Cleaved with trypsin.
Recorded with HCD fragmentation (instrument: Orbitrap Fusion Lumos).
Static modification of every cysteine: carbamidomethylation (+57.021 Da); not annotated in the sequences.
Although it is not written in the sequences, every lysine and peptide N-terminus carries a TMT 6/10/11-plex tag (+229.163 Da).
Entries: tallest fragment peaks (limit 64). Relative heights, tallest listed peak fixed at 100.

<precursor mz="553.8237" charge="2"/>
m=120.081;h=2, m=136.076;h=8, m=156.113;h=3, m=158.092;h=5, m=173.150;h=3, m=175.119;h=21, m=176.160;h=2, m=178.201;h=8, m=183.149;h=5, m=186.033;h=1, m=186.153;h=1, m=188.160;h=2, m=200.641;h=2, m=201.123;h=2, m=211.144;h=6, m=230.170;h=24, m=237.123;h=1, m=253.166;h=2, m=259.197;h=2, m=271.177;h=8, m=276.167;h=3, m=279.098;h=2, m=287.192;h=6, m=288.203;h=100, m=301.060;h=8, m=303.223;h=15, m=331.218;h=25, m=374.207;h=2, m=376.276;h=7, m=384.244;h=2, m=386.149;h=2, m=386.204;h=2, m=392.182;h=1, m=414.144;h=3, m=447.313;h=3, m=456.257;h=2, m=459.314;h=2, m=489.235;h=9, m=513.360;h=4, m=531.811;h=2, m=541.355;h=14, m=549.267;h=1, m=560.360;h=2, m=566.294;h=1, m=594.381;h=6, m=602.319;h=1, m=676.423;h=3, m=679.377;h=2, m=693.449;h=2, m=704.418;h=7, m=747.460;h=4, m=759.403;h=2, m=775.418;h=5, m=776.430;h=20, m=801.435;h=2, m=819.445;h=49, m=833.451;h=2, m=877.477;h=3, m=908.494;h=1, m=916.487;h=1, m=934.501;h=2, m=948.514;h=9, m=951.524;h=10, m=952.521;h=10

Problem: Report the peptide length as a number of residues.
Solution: A total of 7 residues.

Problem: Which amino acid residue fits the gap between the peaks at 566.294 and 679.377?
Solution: The step is 113.083; leucine or isoleucine (L/I) has residue mass 113.084 and matches it.

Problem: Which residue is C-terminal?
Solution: Arginine (R).

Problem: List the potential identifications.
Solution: TPLYDLR (99%)

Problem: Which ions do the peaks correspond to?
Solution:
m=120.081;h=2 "?", m=136.076;h=8 "imm Y", m=156.113;h=3 "?", m=158.092;h=5 "y1-NH3", m=173.150;h=3 "?", m=175.119;h=21 "y1", m=176.160;h=2 "?", m=178.201;h=8 "?", m=183.149;h=5 "int. PL-CO", m=186.033;h=1 "?", m=186.153;h=1 "?", m=188.160;h=2 "?", m=200.641;h=2 "?", m=201.123;h=2 "?", m=211.144;h=6 "int. PL", m=230.170;h=24 "whole tag", m=237.123;h=1 "?", m=253.166;h=2 "?", m=259.197;h=2 "?", m=271.177;h=8 "y2-NH3", m=276.167;h=3 "?", m=279.098;h=2 "int. YD", m=287.192;h=6 "?", m=288.203;h=100 "y2", m=301.060;h=8 "?", m=303.223;h=15 "a1", m=331.218;h=25 "b1", m=374.207;h=2 "int. PLY", m=376.276;h=7 "?", m=384.244;h=2 "?", m=386.149;h=2 "?", m=386.204;h=2 "y3-NH3", m=392.182;h=1 "int. LYD", m=414.144;h=3 "?", m=447.313;h=3 "?", m=456.257;h=2 "?", m=459.314;h=2 "?", m=489.235;h=9 "int. PLYD", m=513.360;h=4 "a3", m=531.811;h=2 "?", m=541.355;h=14 "b3", m=549.267;h=1 "y4-NH3", m=560.360;h=2 "?", m=566.294;h=1 "y4", m=594.381;h=6 "?", m=602.319;h=1 "int. PLYDL", m=676.423;h=3 "a4", m=679.377;h=2 "y5", m=693.449;h=2 "?", m=704.418;h=7 "b4", m=747.460;h=4 "?", m=759.403;h=2 "y6-NH3", m=775.418;h=5 "?", m=776.430;h=20 "y6", m=801.435;h=2 "b5-H2O", m=819.445;h=49 "b5", m=833.451;h=2 "?", m=877.477;h=3 "?", m=908.494;h=1 "?", m=916.487;h=1 "?", m=934.501;h=2 "?", m=948.514;h=9 "?", m=951.524;h=10 "?", m=952.521;h=10 "?"

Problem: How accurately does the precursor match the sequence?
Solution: m/z (calc) = 553.8240; error = -0.5 ppm.

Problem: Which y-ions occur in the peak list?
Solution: y1, y2, y4, y5 and y6.

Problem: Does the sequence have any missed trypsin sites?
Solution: Count: 0.

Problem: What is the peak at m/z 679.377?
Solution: Ion y5 is the peak at m/z 679.377: the last 5 residues (LYDLR), charge 1+.